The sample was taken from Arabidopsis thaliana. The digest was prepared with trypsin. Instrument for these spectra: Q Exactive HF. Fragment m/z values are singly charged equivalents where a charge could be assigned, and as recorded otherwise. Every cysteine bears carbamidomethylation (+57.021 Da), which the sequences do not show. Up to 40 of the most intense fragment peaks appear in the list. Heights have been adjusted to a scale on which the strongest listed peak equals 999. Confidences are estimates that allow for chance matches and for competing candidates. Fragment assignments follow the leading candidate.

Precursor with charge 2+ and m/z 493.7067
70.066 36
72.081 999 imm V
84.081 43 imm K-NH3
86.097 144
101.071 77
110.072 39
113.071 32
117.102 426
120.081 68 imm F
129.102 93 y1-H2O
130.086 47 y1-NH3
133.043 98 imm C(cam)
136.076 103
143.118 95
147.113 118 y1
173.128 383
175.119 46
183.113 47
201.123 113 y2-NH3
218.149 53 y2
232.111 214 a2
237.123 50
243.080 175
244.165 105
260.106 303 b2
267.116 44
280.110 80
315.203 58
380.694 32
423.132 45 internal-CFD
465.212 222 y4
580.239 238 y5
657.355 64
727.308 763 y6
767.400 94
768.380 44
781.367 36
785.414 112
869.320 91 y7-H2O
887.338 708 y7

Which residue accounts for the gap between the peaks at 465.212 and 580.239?
Observed difference: 115.027. Matching residue: aspartate (D). Residue mass: 115.027.

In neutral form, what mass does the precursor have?
985.399 Da, obtained as 2 × (m/z − 1.00728).

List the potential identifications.
1. VCFDCSAK, probability 0.99